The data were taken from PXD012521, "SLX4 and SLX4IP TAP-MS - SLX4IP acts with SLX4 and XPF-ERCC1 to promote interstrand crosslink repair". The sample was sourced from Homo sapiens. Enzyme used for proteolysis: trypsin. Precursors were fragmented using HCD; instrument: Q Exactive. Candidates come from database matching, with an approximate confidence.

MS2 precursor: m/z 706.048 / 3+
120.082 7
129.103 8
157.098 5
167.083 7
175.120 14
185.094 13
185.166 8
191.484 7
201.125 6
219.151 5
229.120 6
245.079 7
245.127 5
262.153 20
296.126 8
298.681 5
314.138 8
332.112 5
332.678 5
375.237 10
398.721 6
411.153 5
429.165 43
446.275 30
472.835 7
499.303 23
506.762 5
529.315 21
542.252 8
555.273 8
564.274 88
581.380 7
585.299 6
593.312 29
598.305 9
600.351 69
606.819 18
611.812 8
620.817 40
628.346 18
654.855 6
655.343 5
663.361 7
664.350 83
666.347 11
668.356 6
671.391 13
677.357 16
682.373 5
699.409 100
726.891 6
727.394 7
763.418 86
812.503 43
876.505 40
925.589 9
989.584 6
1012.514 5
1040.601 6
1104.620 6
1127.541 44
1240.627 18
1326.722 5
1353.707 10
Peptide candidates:
1. RKVDEAPSEDLLVAM[+15.9949]ALSR, 99%
Modified residues: oxidation on M15 | Theoretical neutral mass: 2115.0994 Da | Bond coverage: 13 of 18 | Protein's organism: Homo sapiens | Measured neutral mass: 2115.122 Da | Residues the ladder does not order: R1-D4, A6-P7, S8-E9
Fragment annotation:
564.274: b10^2
763.418: y7
664.350: y6
600.351: a5
1127.541: b10
429.165: PSED internal
812.503: y8-CH4SO
876.505: y8
620.817: b11^2
446.275: y4
593.312: y5
499.303: b4
529.315: y5-CH4SO
262.153: y2
1240.627: b11
628.346: b5
677.357: b12^2
175.120: y1
185.094: PS internal
375.237: y3
1353.707: b12
925.589: y9-CH4SO
296.126: PSE-H2O internal
314.138: PSE internal
611.812: b11-H2O^2
542.252: PSEDL internal
555.273: b10-H2O^2
167.083: PS-H2O internal
727.394: b13^2+i
245.079: DE internal
201.125: LS internal
398.721: b7^2
668.356: b12-H2O^2
726.891: b13^2
989.584: y9
1104.620: y10
229.120: DL internal
1012.514: b9
332.112: SED internal
332.678: y6^2
506.762: b9^2
157.098: PS-CO internal
245.127: y2-NH3